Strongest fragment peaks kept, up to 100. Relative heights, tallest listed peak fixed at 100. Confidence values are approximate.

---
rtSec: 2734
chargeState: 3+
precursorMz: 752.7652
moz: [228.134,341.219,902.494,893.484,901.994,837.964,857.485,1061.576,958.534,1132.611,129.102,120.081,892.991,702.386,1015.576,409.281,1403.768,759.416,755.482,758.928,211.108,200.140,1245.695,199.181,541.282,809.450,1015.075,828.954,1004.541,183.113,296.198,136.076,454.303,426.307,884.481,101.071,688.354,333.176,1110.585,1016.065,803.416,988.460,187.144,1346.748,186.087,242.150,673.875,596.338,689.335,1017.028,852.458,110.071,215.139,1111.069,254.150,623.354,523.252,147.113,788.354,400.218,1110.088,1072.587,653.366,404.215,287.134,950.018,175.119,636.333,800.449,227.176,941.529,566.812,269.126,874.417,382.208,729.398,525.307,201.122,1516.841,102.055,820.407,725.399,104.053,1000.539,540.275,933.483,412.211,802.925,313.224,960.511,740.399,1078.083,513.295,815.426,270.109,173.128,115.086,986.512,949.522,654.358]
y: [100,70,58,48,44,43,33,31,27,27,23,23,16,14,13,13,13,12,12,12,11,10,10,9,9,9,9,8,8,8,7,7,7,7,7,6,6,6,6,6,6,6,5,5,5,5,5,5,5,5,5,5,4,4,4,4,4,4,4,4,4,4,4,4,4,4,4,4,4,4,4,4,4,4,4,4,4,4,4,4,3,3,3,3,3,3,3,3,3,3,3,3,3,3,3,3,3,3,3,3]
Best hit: LNLIQGTLGTLAGFPTRVAGEK [0.99]
Mods: none; Molecular formula: C101H170N28O30; Error: +4.4 ppm; Share of listed intensity explained: 75%; Bond coverage: 15 of 21; Species: Akkermansia muciniphila; Order not fixed by the main ion series: L1-N2, G13-F14, P15-V18, G20-E21
Peaks accounted for:
m/z 101.07: imm. Q
m/z 102.06: imm. E
m/z 120.08: imm. F
m/z 129.10: y(1)-H2O
m/z 147.11: y(1)
m/z 186.09: int(QG)
m/z 187.14: int(TL-CO)
m/z 199.18: int(LI-CO)
m/z 200.14: a(2)
m/z 211.11: b(2)-NH3
m/z 215.14: int(TL)
m/z 227.18: int(LI)
m/z 228.13: b(2)
m/z 242.15: int(IQ)
m/z 269.13: int(QGT-H2O)
m/z 287.13: int(QGT)
m/z 313.22: a(3)
m/z 333.18: y(3)
m/z 341.22: b(3)
m/z 400.22: int(IQGT)
m/z 404.22: y(4)
m/z 426.31: a(4)
m/z 454.30: b(4)
m/z 566.81: y(11)^2
m/z 623.35: y(12)^2
m/z 673.88: y(13)^2
m/z 702.39: y(14)^2
m/z 758.93: y(15)^2
m/z 800.45: y(16)-H2O^2
m/z 809.45: y(16)^2
m/z 828.95: y(17)-H2O^2
m/z 837.96: y(17)^2
m/z 857.49: y(8)
m/z 892.99: y(18)-H2O^2
m/z 893.48: y(18)-NH3^2
m/z 901.99: y(18)^2
m/z 902.49: y(18)^2+i
m/z 949.52: y(19)-H2O^2
m/z 950.02: y(19)-NH3^2
m/z 958.53: y(19)^2
m/z 1015.08: y(20)^2
m/z 1015.58: y(20)^2+i
m/z 1061.58: y(10)
m/z 1132.61: y(11)
m/z 1245.70: y(12)
m/z 1346.75: y(13)
m/z 1403.77: y(14)
m/z 1516.84: y(15)

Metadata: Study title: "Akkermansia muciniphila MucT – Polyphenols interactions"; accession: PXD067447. The sample was sourced from Akkermansia muciniphila ATCC BAA-835. Sample conditions: strain: MucT (ATCC BAA-835); material: cells; medium: basal medium; treatment: vehicle control; time: 21 h. For digestion, trypsin was used. Peptides were fragmented with HCD and the spectra were recorded on Orbitrap Exploris 480.